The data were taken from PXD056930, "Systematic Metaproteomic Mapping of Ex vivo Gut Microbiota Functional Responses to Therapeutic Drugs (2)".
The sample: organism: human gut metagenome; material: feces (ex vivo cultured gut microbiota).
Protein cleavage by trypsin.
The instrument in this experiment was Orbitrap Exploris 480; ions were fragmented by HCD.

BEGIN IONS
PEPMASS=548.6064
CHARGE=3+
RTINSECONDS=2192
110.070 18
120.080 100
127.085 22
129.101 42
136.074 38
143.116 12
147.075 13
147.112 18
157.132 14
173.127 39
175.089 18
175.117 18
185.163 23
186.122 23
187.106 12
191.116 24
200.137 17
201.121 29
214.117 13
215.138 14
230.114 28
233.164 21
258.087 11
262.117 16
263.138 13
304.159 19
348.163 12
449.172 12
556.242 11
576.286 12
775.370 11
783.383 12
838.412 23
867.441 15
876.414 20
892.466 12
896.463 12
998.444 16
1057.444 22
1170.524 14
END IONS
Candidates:
1. IFNVLGETVDHDER: fairly confident
Mods: none
Elemental formula: C71H110N20O25
Monoisotopic mass: 1642.7951 Da
Error: +1.4 ppm
Share of listed intensity explained: 27%
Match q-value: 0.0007
Neutral mass: 1642.797 Da
Order taken from the database: I1-V4, G6-D10, H11-D12
Annotation:
120.080,imm F
1057.444,y9
233.164,a2
304.159,y2
110.070,imm H
175.117,y1
1170.524,y10
556.242,y4